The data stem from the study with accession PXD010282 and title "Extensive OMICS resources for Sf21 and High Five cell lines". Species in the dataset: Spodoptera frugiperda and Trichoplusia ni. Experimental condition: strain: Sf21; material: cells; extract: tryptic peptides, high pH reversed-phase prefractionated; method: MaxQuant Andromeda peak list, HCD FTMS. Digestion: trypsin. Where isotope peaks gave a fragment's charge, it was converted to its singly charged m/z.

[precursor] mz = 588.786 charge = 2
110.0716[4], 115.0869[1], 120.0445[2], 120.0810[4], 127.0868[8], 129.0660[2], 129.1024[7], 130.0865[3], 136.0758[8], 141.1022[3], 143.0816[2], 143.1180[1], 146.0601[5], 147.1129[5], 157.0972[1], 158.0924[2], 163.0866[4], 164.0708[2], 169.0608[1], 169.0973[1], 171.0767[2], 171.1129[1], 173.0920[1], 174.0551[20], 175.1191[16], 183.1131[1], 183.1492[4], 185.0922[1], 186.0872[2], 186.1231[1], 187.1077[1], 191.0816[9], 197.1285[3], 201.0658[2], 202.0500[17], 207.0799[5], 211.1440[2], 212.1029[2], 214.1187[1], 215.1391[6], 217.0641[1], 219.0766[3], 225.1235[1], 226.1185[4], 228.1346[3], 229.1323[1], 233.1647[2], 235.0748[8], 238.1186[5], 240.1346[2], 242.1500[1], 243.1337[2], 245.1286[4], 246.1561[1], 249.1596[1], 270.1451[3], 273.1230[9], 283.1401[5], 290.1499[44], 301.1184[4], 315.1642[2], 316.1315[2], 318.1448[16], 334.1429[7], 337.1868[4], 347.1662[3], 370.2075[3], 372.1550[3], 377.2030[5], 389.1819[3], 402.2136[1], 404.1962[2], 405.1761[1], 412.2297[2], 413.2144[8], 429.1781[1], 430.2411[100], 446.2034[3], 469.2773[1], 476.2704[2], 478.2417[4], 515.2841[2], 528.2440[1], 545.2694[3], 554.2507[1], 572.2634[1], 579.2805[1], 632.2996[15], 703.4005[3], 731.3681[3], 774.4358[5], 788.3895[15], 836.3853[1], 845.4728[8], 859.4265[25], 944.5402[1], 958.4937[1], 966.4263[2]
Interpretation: W(diox)VAGVSDPSAR (fairly high)
Mods: dioxidation on W1; Elemental formula: C50H77N15O18; Monoisotopic mass: 1175.5571 Da; Matched intensity: 55%; Bond coverage: 9 of 10; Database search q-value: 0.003
Annotation:
ion	m/z
int. AG	129.0660
int. GV-CO	129.1024
int. VA-CO	143.1180
int. GV	157.0972
y1-NH3	158.0924
int. VS-H2O	169.0973
int. VA	171.1129
y1	175.1191
int. PS	185.0922
int. VS	187.1077
a1	191.0816
int. VAG	228.1346
y2-NH3	229.1323
y2	246.1561
a2	290.1499
int. AGVS	315.1642
b2	318.1448
b3	389.1819
y4-H2O	412.2297
y4-NH3	413.2144
y4	430.2411
b4	446.2034
y5-NH3	528.2440
b5	545.2694
b6	632.2996
y7	731.3681
y8	788.3895
y9	859.4265
y10	958.4937